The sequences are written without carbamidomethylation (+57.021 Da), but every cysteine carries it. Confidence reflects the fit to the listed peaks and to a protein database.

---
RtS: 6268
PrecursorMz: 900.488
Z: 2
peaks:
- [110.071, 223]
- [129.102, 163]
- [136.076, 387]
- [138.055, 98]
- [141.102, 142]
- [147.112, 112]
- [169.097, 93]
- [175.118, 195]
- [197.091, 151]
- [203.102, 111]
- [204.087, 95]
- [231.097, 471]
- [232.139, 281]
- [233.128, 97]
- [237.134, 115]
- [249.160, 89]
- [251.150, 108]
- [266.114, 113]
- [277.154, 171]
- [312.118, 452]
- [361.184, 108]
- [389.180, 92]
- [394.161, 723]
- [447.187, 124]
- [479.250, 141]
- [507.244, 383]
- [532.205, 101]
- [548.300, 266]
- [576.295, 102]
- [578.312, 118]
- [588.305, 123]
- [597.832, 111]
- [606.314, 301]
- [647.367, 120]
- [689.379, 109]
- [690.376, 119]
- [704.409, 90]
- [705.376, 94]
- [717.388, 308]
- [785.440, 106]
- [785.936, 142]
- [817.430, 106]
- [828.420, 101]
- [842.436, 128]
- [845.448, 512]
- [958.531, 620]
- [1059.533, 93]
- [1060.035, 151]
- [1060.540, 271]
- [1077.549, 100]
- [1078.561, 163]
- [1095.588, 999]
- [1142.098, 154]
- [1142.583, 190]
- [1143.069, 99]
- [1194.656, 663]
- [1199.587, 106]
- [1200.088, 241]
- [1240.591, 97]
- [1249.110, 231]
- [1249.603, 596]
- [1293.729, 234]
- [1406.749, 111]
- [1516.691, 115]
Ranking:
1. TEYLVVHLQGSLVEGR - 0.99
Mods: none; Chemical formula: C80H130N22O25; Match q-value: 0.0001; Source protein: Aminopeptidase N (Anpep, P97449); Location: 159-174; Residues the ladder does not order: T1-E2, G10-V13
Peak assignments:
* 175.12 = y1
* 232.14 = y2
* 361.18 = y3
* 717.39 = y7
* 845.45 = y8
* 958.53 = y9
* 1095.59 = y10
* 548.30 = y10^2
* 1194.66 = y11
* 597.83 = y11^2
* 1293.73 = y12
* 647.37 = y12^2
* 785.44 = y14^2
* 231.10 = b2
* 394.16 = b3
* 507.24 = b4
* 606.31 = b5
* 705.38 = b6
* 842.44 = b7
* 828.42 = y8-NH3
* 1078.56 = y10-NH3
* 588.31 = b5-H2O
* 203.10 = a2
* 479.25 = a4
* 237.13 = int. VH
* 249.16 = int. YL-CO
* 251.15 = int. HL
* 277.15 = int. YL
* 110.07 = immonium H
* 136.08 = immonium Y
* 785.94 = y14^2 13C

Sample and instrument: Organism: Mus musculus. Sample conditions: genotype: wild type; material: intestine; extract: integral membrane fraction (carbonate-extracted); time: adult. Protease used: trypsin.